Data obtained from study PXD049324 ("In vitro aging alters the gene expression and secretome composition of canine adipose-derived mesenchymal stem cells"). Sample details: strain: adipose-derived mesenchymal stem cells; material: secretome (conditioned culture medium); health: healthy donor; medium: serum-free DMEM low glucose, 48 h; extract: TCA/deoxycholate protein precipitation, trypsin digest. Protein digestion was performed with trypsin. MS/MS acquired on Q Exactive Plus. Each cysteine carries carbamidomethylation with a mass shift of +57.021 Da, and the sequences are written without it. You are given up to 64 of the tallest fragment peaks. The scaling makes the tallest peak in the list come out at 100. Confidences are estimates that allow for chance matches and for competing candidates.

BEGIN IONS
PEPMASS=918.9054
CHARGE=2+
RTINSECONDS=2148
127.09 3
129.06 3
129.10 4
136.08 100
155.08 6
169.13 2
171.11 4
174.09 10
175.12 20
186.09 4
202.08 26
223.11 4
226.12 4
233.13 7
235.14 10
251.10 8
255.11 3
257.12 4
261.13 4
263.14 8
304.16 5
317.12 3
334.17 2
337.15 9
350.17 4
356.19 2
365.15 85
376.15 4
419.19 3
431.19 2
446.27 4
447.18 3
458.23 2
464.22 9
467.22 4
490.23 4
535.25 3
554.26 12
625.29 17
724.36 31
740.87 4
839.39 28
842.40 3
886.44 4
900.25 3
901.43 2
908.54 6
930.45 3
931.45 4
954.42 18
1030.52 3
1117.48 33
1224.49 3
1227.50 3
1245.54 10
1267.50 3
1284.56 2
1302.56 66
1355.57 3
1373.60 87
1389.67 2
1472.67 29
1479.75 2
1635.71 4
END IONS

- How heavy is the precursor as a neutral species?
  M = (m/z − 1.00728) × 2 = 1835.796 Da.

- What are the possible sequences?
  {"NSYVAGQYDDVASYER": "99%"}

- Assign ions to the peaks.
  129.06: int(AG)
136.08: immonium Y
171.11: int(VA)
174.09: a2
175.12: y1
186.09: int(GQ)
202.08: b2
223.11: int(SY-CO)
235.14: int(YV-CO)
251.10: int(SY)
257.12: int(AGQ)
263.14: int(YV)
304.16: y2
334.17: int(YVA)
337.15: a3
356.19: int(VAGQ)
365.15: b3
447.18: b4-NH3
464.22: b4
467.22: y3
535.25: b5
554.26: y4
625.29: y5
724.36: y6
839.39: y7
954.42: y8
1117.48: y9
1245.54: y10
1284.56: y11-H2O
1302.56: y11
1373.60: y12
1472.67: y13

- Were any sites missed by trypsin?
  It has none.